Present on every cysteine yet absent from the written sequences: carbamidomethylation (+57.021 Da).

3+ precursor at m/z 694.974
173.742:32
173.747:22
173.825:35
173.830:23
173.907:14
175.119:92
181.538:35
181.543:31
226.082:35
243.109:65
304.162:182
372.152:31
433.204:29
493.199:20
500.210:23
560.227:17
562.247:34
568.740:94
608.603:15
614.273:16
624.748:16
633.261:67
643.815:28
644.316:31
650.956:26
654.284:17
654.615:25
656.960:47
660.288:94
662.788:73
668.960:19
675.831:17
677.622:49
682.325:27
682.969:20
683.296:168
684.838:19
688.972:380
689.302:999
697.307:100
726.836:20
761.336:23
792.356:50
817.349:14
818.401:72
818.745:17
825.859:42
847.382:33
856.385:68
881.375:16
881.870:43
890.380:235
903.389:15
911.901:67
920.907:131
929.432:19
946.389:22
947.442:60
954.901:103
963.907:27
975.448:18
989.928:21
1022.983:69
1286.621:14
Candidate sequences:
1) NQEQMKPLEEKQEEER, carrying a calcium ion in place of two protons (+37.947 Da) at an undetermined site (probable)
Explained peaks:
173.742:32 (?)
173.747:22 (?)
173.825:35 (?)
173.830:23 (?)
173.907:14 (?)
175.119:92 (y1)
181.538:35 (?)
181.543:31 (?)
226.082:35 (b2-NH3)
243.109:65 (b2)
304.162:182 (y2)
372.152:31 (b3)
433.204:29 (y3)
493.199:20 (?)
500.210:23 (b4)
560.227:17 (b9-NH3^2)
562.247:34 (y4)
568.740:94 (b9^2)
608.603:15 (?)
614.273:16 (y14^3)
624.748:16 (b10-NH3^2)
633.261:67 (b10^2)
643.815:28 (?)
644.316:31 (?)
650.956:26 (?)
654.284:17 (?)
654.615:25 (?)
656.960:47 (y15^3)
660.288:94 (?)
662.788:73 (y10^2)
668.960:19 (?)
675.831:17 (?)
677.622:49 (?)
682.325:27 (?)
682.969:20 (?)
683.296:168 (?)
684.838:19 (?)
688.972:380 (p-H2O^3)
689.302:999 (p-NH3^3)
697.307:100 (b11^2)
726.836:20 (y11^2)
761.336:23 (b12^2)
792.356:50 (y12^2)
817.349:14 (b13-NH3^2)
818.401:72 (y6)
818.745:17 (?)
825.859:42 (b13^2)
847.382:33 (y13-H2O^2)
856.385:68 (?)
881.375:16 (b14-H2O^2)
881.870:43 (b14-NH3^2)
890.380:235 (b14^2)
903.389:15 (?)
911.901:67 (y14-H2O^2)
920.907:131 (y14^2)
929.432:19 (y7-H2O)
946.389:22 (b15-NH3^2)
947.442:60 (y7)
954.901:103 (b15^2)
963.907:27 (?)
975.448:18 (?)
989.928:21 (?)
1022.983:69 (?)
1286.621:14 (?)

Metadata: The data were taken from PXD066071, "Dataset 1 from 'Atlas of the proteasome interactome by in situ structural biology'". The specimen is from Homo sapiens. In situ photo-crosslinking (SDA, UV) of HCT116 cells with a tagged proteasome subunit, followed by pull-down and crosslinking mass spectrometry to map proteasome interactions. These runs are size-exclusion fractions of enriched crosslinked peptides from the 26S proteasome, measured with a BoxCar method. Recorded for this sample: treatment: in situ SDA crosslinking with UV; fraction: SEC fraction 10. For digestion, trypsin was used. The peptides were measured on Orbitrap Eclipse.